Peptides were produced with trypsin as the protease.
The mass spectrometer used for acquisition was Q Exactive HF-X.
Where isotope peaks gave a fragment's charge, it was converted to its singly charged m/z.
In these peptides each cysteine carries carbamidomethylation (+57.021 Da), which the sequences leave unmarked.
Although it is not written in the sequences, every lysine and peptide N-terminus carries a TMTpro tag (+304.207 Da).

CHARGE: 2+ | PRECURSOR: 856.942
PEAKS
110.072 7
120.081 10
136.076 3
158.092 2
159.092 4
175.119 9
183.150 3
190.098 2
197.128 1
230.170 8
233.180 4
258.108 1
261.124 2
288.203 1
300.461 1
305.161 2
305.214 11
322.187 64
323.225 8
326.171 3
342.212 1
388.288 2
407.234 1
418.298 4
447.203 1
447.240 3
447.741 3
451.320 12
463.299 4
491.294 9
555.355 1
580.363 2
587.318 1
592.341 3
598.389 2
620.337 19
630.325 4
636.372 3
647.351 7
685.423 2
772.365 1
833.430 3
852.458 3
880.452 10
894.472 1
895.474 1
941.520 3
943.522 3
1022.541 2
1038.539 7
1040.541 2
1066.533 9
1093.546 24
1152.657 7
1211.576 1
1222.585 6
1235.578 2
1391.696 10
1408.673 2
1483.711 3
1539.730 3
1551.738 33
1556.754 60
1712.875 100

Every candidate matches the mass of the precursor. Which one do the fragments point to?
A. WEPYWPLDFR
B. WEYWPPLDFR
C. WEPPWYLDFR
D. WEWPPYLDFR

Choice A (WEPYWPLDFR). Number of matched b and y ions: 11 for A, 9 for B, 7 for C and 7 for D.

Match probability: 99%
What each peak is:
175.12 y1
322.19 y2
647.35 y5
833.43 y6
1093.55 y8
1222.59 y9
491.29 b1
620.34 b2
880.45 b4
1066.53 b5
1391.70 b8
158.09 y1-NH3
305.16 y2-NH3
630.33 y5-NH3
463.30 a1
592.34 a2
852.46 a4
1038.54 a5
1712.88 precursor
326.17 internal PLD
447.20 internal PYW
772.37 internal PYWPLD
120.08 imm. F
136.08 imm. Y
159.09 imm. W
305.21 intact tag